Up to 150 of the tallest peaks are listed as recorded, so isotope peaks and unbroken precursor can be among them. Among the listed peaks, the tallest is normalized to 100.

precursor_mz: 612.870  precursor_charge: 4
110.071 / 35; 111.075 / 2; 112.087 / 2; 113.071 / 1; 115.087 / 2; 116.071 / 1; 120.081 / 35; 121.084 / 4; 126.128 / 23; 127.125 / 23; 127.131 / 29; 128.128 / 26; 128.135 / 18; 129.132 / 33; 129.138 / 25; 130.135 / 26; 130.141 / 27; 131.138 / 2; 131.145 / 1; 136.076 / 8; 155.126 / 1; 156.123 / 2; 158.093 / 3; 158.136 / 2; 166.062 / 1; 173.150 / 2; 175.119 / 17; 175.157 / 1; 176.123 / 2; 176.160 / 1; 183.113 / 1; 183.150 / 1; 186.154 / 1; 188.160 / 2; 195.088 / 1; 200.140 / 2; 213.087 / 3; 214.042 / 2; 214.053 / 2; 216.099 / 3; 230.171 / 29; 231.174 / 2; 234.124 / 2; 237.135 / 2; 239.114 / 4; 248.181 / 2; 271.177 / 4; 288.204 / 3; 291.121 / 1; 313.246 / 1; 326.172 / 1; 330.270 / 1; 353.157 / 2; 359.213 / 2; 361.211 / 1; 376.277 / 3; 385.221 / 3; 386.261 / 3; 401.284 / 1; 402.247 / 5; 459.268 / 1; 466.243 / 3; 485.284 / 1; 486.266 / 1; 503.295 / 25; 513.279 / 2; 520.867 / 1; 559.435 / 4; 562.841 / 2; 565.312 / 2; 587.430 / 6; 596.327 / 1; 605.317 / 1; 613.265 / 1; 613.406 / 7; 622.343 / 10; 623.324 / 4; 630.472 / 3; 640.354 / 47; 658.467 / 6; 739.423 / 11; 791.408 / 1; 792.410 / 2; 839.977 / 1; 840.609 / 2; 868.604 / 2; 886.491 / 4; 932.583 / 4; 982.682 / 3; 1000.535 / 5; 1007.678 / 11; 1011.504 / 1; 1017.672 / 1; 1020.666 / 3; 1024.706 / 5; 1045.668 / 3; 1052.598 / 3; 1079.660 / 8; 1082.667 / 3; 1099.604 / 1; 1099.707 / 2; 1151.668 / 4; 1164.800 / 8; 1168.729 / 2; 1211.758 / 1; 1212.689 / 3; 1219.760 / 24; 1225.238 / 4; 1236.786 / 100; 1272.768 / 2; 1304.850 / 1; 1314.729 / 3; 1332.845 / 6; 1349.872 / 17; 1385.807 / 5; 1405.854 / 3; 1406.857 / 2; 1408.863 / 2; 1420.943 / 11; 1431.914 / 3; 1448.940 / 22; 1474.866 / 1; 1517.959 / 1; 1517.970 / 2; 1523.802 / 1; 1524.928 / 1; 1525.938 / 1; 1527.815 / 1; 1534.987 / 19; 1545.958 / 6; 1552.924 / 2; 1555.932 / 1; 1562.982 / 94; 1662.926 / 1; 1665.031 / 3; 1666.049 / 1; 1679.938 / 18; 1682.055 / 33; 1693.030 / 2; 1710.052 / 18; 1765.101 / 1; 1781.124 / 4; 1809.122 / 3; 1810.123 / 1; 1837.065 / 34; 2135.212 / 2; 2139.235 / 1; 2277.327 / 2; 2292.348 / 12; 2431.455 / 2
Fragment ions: y1 (175.12) | y2 (288.20) | y3 (402.25) | y4 (503.30) | y5 (640.35) | y6 (739.42) | y7 (886.49) | y8 (1000.54) | y9 (1099.60) | y10 (1212.69) | b1 (587.43) | b2 (658.47) | b4 (868.60) | b5 (1024.71) | b7 (1236.79) | b8 (1349.87) | b9 (1448.94) | b10 (1562.98) | b11 (1710.05) | b12 (1809.12) | y1-NH3 (158.09) | y2-NH3 (271.18) | y3-NH3 (385.22) | y4-H2O (485.28) | y4-NH3 (486.27) | y5-H2O (622.34) | y5-NH3 (623.32) | y6-H2O++ (361.21) | b5-NH3 (1007.68) | b7-NH3 (1219.76) | b8-NH3 (1332.85) | b9-NH3 (1431.91) | b10-NH3 (1545.96) | b11-NH3 (1693.03) | a1 (559.44) | a2 (630.47) | a4 (840.61) | a9 (1420.94) | a10 (1534.99) | a11 (1682.06) | a12 (1781.12) | PD internal (213.09) | TN internal (216.10) | VH internal (237.14) | HT internal (239.11) | PDI internal (326.17) | HTN internal (353.16) | HTNL internal (466.24) | imm. H (110.07) | imm. R-NH3 (112.09) | imm. F (120.08) | tag ion (230.17) | reporter ion (126.13) | reporter ion (127.13) | reporter ion (127.13) | reporter ion (128.13) | reporter ion (128.14) | reporter ion (129.13) | reporter ion (129.14) | reporter ion (130.14) | reporter ion (130.14) | reporter ion (131.14) | reporter ion (131.15) | imm. H 13C (111.08) | imm. F 13C (121.08) | y1 13C (176.12) | tag ion 13C (231.17) | b12 13C (1810.12)
Putative peptide: (+229.16)-K(+229.16)APIRPDIVNFVHTNLR, secure
Mods: a TMT 6/10/11-plex tag on the N-terminus and a TMT 6/10/11-plex tag on K1; Elemental formula: C106[13C]8H188N30[15N]2O27; Calculated mass: 2447.4531 Da; Intensity explained: 80%; Bonds covered: 14 of 16; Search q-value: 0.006; Protein: Large ribosomal subunit protein uL4 (RPL4, P36578); Position in protein: 29-45; Measured neutral mass: 2447.451 Da; Termini: one end was not made by the enzyme; Order not fixed by the main ion series: P3-I4, P6-D7

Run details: The sample was sourced from Homo sapiens. The sample: strain: iPSC line with NKX2-1 GFP and SFTPC tdTomato reporters; material: iPSC-derived alveolar epithelial type 2 cells; genotype: doxycycline-inducible KRAS G12D in AAVS1; extract: whole proteome; tmt mix: doxycycline vs vehicle. The proteins underwent trypsin digestion. Instrument used: Q Exactive HF-X. Where isotope peaks gave a fragment's charge, it was converted to its singly charged m/z.